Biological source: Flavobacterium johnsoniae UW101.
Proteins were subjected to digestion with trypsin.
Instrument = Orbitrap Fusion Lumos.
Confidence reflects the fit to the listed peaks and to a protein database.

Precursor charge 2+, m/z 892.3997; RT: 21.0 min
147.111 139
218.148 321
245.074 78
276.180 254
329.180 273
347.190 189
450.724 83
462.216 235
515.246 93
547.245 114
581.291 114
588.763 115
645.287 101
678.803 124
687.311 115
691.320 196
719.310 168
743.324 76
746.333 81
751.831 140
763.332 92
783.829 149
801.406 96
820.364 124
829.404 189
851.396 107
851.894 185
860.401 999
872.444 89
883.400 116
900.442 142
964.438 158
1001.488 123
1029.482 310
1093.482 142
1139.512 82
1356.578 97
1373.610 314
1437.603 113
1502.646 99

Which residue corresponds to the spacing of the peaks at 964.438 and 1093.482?
For a gap of 129.044, the match is glutamate (E), with residue mass 129.043.

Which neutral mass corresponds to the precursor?
1782.785 Da. Working: subtract the proton mass 1.00728 from the m/z, then multiply by 2.

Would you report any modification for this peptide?
Yes, oxidation on M3.

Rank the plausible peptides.
RFM[Oxidation]GHTFAETQDEAK - secure

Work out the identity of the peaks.
y1 147.111; y2 218.148; y3 347.190; y4 462.216; y6 691.320; y7 820.364; y10 1139.512; b5 645.287; b6 746.333; b8 964.438; b9 1093.482; b9(2+) 547.245; b12 1437.603; b12(2+) 719.310; b13(2+) 783.829; y3-18 329.180; b5-64 581.291; b7-64 829.404; b8-64 900.442; b9-64 1029.482; b10-18(2+) 588.763; b12-64 1373.610; b13-64 1502.646; a2 276.180; precursor-64(2+) 860.401; precursor-18(2+) 883.400; internal-DE 245.074

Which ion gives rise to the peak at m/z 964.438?
At m/z 964.438: b8, corresponding to the first 8 residues (RFMGHTFA), charge 1+.

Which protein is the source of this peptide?
Chaperone protein DnaK (dnaK, A5FGL1), residues 71 to 85.